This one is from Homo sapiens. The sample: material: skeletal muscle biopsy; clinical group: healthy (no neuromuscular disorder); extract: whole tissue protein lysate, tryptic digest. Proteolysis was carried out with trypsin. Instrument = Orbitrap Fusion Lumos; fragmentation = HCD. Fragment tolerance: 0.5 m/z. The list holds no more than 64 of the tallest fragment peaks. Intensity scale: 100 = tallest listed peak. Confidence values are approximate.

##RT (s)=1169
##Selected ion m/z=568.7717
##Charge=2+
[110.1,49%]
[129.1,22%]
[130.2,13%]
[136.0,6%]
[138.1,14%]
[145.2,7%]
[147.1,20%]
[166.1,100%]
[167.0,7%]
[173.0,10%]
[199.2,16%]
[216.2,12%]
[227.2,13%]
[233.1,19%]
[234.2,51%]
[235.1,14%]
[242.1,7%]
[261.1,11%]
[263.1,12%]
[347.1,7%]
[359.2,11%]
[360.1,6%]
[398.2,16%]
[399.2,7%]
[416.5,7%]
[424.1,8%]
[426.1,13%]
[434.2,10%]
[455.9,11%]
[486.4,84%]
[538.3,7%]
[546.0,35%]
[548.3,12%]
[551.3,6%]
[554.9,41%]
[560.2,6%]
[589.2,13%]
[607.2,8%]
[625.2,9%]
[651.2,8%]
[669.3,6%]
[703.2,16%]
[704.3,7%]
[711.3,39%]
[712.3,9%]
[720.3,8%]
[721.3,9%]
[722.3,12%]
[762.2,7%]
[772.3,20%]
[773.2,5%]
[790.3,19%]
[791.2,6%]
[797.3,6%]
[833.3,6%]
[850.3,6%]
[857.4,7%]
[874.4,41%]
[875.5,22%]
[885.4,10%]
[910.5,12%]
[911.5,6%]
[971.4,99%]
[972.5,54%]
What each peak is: y1 +K 147.1 | y2 +S 234.2 | y3 +I 347.1 | y4 +S 434.2 | y5 +N 548.3 | y6 +Y 711.3 | y7 +Y 874.4 | y8 +P 971.4 | y8^2 486.4 | b1 +[Formyl]-H 166.1 | b2 +P 263.1 | b3 +Y 426.1 | b4 +Y 589.2 | b5 +N 703.2 | b6 +S 790.3 | y1-18 129.1 | y2-18 216.2 | y7-17 857.4 | b6-18 772.3 | b7-18 885.4 | a1 138.1 | a3 398.2 | a6 762.2 | immonium H 110.1 | immonium Y 136.0 | b5 M+1 704.3 | y6 M+1 712.3 | b6 M+1 791.2 | y7 M+1 875.5 | y8 M+1 972.5
Peptide call: [Formyl]-HPYYNSISK, probability 85%
Modifications: formylation on the N-terminus
Chemical formula: C52H73N13O16
Monoisotopic mass: 1135.5298 Da
Share of listed intensity explained: 69%
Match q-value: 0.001
From protein: Phosphoglycerate mutase 2 (PGAM2, P15259)
Protein positions: 130-138
Organism: Homo sapiens